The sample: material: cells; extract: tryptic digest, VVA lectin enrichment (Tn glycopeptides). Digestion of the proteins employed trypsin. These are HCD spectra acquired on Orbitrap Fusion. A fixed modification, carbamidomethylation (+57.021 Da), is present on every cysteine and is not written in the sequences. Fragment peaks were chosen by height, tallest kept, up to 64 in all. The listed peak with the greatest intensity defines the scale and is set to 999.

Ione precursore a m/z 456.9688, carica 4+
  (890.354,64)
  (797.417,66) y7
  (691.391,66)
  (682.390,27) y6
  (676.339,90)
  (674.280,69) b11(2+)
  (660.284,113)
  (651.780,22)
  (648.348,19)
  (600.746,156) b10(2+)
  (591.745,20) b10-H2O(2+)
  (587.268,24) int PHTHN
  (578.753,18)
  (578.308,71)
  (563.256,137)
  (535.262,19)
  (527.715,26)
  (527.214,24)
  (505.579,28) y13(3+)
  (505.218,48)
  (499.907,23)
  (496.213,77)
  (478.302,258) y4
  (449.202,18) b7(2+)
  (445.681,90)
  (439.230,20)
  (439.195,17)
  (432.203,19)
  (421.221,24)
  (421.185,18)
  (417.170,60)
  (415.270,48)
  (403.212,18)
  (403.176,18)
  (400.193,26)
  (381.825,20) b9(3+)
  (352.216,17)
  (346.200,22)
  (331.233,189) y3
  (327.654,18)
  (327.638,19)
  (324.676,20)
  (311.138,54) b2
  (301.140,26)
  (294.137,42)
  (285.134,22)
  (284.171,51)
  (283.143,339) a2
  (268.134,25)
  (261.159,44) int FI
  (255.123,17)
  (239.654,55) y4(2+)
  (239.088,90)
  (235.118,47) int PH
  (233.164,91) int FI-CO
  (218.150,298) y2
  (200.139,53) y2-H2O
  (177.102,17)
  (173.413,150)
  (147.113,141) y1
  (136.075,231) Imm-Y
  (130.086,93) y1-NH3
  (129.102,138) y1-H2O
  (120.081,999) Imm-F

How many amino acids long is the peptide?
Length: 15 residues.

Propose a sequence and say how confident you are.
FYPHTHNMDGFFIAK, probability 99%
Apparently also in the isolation window: DRQYLLFFHK, 3+, precursor 456.25. Ions: 284.171 y2, 400.193 b3, 563.256 b4, 578.308 y4, 676.339 b5, 691.391 y5